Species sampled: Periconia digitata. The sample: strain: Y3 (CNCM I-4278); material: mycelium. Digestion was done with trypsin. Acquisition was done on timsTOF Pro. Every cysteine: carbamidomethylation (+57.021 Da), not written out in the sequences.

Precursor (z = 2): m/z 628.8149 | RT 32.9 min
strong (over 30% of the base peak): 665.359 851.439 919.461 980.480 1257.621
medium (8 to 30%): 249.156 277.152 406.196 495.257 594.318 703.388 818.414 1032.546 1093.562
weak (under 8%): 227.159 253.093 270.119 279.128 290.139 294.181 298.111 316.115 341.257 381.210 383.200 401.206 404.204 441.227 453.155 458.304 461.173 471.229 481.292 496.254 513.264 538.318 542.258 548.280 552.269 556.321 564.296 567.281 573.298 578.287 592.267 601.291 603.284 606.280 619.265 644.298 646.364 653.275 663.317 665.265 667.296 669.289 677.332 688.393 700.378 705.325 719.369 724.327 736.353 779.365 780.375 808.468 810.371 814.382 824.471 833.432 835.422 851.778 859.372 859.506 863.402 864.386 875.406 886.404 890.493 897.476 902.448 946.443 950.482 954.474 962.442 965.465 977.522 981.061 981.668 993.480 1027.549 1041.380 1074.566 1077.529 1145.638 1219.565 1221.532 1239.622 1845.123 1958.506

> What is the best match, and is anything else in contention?
* YLEWAVNSFK: 0.99

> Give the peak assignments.
| m/z | ion |
|---|---|
| 294.181 | y2 |
| 381.210 | y3 |
| 495.257 | y4 |
| 594.318 | y5 |
| 665.359 | y6 |
| 851.439 | y7 |
| 980.480 | y8 |
| 1093.562 | y9 |
| 277.152 | b2 |
| 406.196 | b3 |
| 592.267 | b4 |
| 663.317 | b5 |
| 833.432 | y7-H2O |
| 946.443 | b8-NH3 |
| 249.156 | a2 |

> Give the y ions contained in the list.
y2, y3, y4, y5, y6, y7, y8 and y9.

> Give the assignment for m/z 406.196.
m/z 406.196 is assigned as b3, that is, the first 3 residues (YLE), charge 1+.